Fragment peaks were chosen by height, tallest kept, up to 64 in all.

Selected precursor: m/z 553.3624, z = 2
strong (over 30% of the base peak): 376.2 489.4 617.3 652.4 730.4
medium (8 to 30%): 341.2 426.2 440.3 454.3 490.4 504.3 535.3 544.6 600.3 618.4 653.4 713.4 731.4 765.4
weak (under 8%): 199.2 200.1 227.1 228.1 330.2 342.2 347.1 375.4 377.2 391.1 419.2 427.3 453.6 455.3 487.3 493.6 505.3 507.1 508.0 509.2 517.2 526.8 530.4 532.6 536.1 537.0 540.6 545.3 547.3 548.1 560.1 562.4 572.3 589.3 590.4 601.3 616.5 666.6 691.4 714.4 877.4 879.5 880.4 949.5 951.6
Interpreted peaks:
m/z 199.2: a(2)
m/z 227.1: b(2)
m/z 341.2: b(3)
m/z 376.2: y(1)
m/z 377.2: y(1) iso1
m/z 426.2: a(4)
m/z 440.3: y(5)^2+
m/z 454.3: b(4)
m/z 455.3: b(4) iso1
m/z 489.4: y(2)
m/z 490.4: y(2) iso1
m/z 544.6: parent-H2O^2+
m/z 589.3: a(5)
m/z 600.3: b(5)-NH3
m/z 601.3: b(5)-NH3 iso1
m/z 617.3: b(5)
m/z 618.4: b(5) iso1
m/z 652.4: y(3)
m/z 653.4: y(3) iso1
m/z 713.4: b(6)-NH3
m/z 714.4: b(6)-NH3 iso1
m/z 730.4: b(6)
m/z 731.4: b(6) iso1
m/z 765.4: y(4)
m/z 879.5: y(5)
m/z 880.4: y(5) iso1
Putative peptide: LLNLYIK[TMT6plex]
Confidence in the match: near certain
Modified residues: a TMT 6/10/11-plex tag on K7
Matched intensity: 80%
Neutral mass: 1104.710 Da
Stretches of unproven order: none

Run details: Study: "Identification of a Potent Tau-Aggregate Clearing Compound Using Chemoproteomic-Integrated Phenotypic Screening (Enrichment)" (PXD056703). Biological source: Homo sapiens. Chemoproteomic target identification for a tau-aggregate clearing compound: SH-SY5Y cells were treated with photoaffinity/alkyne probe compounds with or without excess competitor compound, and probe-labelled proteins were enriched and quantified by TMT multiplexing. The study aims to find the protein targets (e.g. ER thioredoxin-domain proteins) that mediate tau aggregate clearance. Live SH-SY5Y cells treated with probe (5 µM) ± competitor (25 µM) 30 min; lysis, CuAAC click to biotin-azide, MeOH/CHCl3 precipitation, reduction/alkylation, streptavidin enrichment, on-bead trypsin digestion, TMT labelling, fractionation; Orbitrap Fusion Lumos. Conditions of this sample: strain: SH-SY5Y; material: cell lysate; extract: streptavidin enrichment of probe-labelled proteins. Digestion protease: trypsin. Data were collected with CID fragmentation on Orbitrap Fusion Lumos. The fragment scans are low resolution (about ±0.5 m/z).